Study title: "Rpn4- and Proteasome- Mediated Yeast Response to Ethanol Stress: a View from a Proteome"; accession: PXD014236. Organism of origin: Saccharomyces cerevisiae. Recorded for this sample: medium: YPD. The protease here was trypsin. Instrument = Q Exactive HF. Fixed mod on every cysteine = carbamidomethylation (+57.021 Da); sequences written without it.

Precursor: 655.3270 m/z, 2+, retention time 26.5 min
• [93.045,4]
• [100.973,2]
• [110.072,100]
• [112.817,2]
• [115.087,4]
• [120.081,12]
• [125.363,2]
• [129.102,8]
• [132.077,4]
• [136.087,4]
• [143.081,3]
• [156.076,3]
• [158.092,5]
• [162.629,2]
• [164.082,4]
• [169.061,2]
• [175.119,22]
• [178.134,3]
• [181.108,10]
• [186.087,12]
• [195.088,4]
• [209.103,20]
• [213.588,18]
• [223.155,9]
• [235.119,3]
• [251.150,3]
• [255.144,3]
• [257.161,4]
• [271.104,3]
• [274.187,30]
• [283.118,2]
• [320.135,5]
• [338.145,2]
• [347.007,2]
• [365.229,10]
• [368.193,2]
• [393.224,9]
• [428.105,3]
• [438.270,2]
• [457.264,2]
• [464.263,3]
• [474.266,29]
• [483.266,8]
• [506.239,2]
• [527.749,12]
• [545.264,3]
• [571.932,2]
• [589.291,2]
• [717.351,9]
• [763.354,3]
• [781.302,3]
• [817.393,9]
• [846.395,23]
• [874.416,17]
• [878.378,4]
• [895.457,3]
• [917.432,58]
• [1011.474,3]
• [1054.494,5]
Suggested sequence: AALHAEQDAEVR (99%)
Formula: C54H88N18O20 | Calculated mass: 1308.6422 Da | Precursor error: -2.1 ppm | Matched intensity: 70% | Bonds covered: 9 of 11 | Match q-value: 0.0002 | From protein: Eukaryotic translation initiation factor 3 subunit A (RPG1, P38249) | Protein positions: 619-630 | Protein's organism: Saccharomyces cerevisiae
Interpreted peaks: y1 = 175.119 | y2 = 274.187 | y4 = 474.266 | y5 = 589.291 | y6 = 717.351 | y7 = 846.395 | y8 = 917.432 | y9 = 1054.494 | y9++ = 527.749 | b2 = 143.081 | b4 = 393.224 | b5 = 464.263 | y1-NH3 = 158.092 | y2-NH3 = 257.161 | a2 = 115.087 | a4 = 365.229 | int. HA-CO = 181.108 | int. HA = 209.103 | int. LH-CO = 223.155 | int. LH = 251.150 | int. HAE-H2O = 320.135 | int. HAE = 338.145 | H immonium = 110.072